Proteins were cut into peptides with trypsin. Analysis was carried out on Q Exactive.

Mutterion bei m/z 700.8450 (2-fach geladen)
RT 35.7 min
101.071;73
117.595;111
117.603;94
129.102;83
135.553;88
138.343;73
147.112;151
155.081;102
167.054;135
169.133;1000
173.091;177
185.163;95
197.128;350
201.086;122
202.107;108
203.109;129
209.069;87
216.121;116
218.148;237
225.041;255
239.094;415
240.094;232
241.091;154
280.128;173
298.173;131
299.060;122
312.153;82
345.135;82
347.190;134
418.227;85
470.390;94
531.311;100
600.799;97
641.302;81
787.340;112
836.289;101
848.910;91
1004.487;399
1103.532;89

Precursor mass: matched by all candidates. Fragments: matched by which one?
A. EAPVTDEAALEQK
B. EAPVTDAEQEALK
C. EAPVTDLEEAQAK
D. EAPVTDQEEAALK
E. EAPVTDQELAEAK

Which one? E, EAPVTDQELAEAK.

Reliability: 99%
Identified fragments: 1004.487 (y9); 218.148 (y2); 173.091 (a2); 280.128 (b3-H2O); 147.112 (y1); 347.190 (y3); 298.173 (int PVT); 201.086 (b2); 531.311 (y5); 600.799 (y11++); 418.227 (y4); 129.102 (y1-H2O); 101.071 (immonium Q)